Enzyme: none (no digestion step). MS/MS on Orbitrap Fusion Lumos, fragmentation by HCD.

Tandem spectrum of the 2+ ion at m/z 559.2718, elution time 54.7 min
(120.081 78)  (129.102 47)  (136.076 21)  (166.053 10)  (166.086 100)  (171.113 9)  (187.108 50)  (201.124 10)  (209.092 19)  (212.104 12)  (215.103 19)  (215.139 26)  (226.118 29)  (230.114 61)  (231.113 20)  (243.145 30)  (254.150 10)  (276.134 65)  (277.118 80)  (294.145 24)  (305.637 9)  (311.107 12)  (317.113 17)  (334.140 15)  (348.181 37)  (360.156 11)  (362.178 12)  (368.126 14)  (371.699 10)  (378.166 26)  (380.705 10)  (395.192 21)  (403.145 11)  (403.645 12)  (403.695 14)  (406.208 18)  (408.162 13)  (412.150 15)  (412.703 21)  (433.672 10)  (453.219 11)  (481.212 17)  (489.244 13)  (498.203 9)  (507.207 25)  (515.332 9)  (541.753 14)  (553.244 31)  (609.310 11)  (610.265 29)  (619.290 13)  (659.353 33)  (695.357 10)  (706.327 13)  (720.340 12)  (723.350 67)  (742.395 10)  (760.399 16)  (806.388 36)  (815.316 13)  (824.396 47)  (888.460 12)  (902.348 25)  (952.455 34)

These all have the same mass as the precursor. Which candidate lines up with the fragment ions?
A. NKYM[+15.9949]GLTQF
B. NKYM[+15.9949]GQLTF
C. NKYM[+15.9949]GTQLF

Answer: A

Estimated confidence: near certain
Ion assignments: 120.081 imm(F), 136.076 imm(Y), 166.086 y1, 171.113 int GL, 212.104 int TQ-H2O, 215.139 int LT, 226.118 b2-NH3, 230.114 int TQ, 243.145 b2, 276.134 y2-H2O, 277.118 y2-NH3, 294.145 y2, 305.637 b5++, 311.107 int YM[+15.9949], 362.178 b6++, 368.126 int YM[+15.9949]G, 378.166 y3-NH3, 395.192 y3, 403.695 b7-H2O++, 406.208 b3, 412.703 b7++, 481.212 int YM[+15.9949]GL, 489.244 b4-CH4SO, 553.244 b4, 610.265 b5, 659.353 b6-CH4SO, 695.357 a6, 706.327 b6-NH3, 723.350 b6, 760.399 b7-CH4SO, 806.388 b7-H2O, 824.396 b7, 888.460 b8-CH4SO, 952.455 b8